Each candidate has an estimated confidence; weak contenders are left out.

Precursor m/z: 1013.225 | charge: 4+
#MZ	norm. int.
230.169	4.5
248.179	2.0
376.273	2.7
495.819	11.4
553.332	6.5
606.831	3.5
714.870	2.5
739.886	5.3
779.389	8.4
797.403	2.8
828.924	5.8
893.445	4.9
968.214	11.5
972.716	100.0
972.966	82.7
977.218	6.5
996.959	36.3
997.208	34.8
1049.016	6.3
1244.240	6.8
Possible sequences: {"[TMT6plex]-YEK[TMT6plex]FGESEEVEM[Oxidation]EVES[Phospho]DEEDDK[TMT6plex]QEK[TMT6plex]": "90%"}
Formula: C158[13C]16H270N33[15N]4O68PS
Theoretical neutral mass: 4048.8683 Da
Matched intensity: 17%
Cleavages seen: 10 of 24
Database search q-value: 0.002
Protein's organism: Homo sapiens
Measured neutral mass: 4048.871 Da
Annotated peaks: intact tag = 230.169; y1 = 376.273; y4++ = 495.819; y5++ = 553.332; b6++ = 606.831; b8++ = 714.870; y8++ = 739.886; b9++ = 779.389; y9++ = 797.403; b10++ = 828.924; b11++ = 893.445

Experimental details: The sample was prepared from Homo sapiens. Conditions of this sample: strain: NCI-H1155; material: cells; health: lung cancer cell line; dose: 1 µM; time: 3 h; extract: IMAC phosphopeptide enrichment; tmt channels: DMSO vehicle, foretinib, cabozantinib (duplicates each). Digestion was done with trypsin. The measurements were made on Q Exactive.